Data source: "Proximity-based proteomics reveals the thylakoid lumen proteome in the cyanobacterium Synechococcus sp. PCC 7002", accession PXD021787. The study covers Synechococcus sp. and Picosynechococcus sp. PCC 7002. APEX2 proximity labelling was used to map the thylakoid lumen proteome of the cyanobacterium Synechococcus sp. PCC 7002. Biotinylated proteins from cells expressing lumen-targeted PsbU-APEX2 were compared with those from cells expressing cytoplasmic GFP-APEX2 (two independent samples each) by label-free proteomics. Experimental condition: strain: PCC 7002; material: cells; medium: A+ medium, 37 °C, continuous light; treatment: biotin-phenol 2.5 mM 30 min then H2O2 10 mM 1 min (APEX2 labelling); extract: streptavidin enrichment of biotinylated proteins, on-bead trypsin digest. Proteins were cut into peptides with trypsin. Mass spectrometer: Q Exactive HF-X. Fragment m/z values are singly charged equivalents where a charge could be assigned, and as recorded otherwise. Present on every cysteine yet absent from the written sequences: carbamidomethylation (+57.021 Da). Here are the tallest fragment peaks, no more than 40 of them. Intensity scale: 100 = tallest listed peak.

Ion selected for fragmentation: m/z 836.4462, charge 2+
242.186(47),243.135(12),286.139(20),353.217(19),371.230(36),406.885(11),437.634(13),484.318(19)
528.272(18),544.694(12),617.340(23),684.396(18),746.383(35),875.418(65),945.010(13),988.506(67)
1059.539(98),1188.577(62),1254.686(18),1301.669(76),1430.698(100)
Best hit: LKELEALEESGNLAR - 99%
Mods: none
Chemical formula: C71H122N20O26
Monoisotopic mass: 1670.8839 Da
Error: -3.6 ppm
Intensity explained: 87%
Bond coverage: 8 of 14
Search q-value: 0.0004
Protein match: Small ribosomal subunit protein uS2 (rpsB, B1XQQ1)
Measured neutral mass: 1670.878 Da
Order not shown by the fragments: L1-K2, S10-R15
Marked peaks:
b2: 242.186
internal EL: 243.135
b3-H2O: 353.217
b3: 371.230
b4: 484.318
y6: 617.340
b6: 684.396
y7: 746.383
y8: 875.418
y9: 988.506
y10: 1059.539
y11: 1188.577
y12: 1301.669
y13: 1430.698